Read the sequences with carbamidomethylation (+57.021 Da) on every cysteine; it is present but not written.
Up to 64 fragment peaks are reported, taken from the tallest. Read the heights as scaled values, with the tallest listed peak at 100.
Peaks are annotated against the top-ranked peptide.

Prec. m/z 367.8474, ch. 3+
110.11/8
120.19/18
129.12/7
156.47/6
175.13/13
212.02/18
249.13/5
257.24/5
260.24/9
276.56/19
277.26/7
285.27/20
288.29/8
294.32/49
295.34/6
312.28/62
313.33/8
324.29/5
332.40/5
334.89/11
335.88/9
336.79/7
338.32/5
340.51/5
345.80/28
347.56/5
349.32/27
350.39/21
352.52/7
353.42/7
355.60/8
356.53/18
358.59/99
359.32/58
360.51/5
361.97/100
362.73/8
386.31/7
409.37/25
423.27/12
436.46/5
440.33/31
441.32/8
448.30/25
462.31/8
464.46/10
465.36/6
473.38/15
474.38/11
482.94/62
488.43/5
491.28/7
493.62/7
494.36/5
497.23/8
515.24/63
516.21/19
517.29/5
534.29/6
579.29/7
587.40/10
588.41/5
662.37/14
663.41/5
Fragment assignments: 110.11 Imm-H, 120.19 Imm-F, 175.13 y1, 257.24 a2, 285.27 b2, 294.32 y4(2+), 312.28 y2, 358.59 y5(2+), 361.97 precursor-18(3+), 386.31 b3, 409.37 y6(2+), 423.27 y3-17, 440.33 y3, 441.32 y3+i, 464.46 b7(2+), 482.94 y7(2+), 515.24 b4, 516.21 b4+i, 587.40 y4, 588.41 y4+i, 662.37 b5, 663.41 b5+i
Putative IDs:
* HFTEFQHR, 99%
Formula: C50H68N16O13
Calculated monoisotopic mass: 1100.5152 Da
Error: +4.7 ppm
Matched intensity: 59%
Bonds covered: 7 of 7
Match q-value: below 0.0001
Measured neutral mass: 1100.520 Da
Order not fixed by the main ion series: none

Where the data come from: Sample: Magallana gigas. The sample: material: gill mitochondria; extract: phosphoprotein-enriched mitochondrial proteins. Digestion of the proteins employed trypsin. MS2 resolution: low (0.5 m/z tolerance).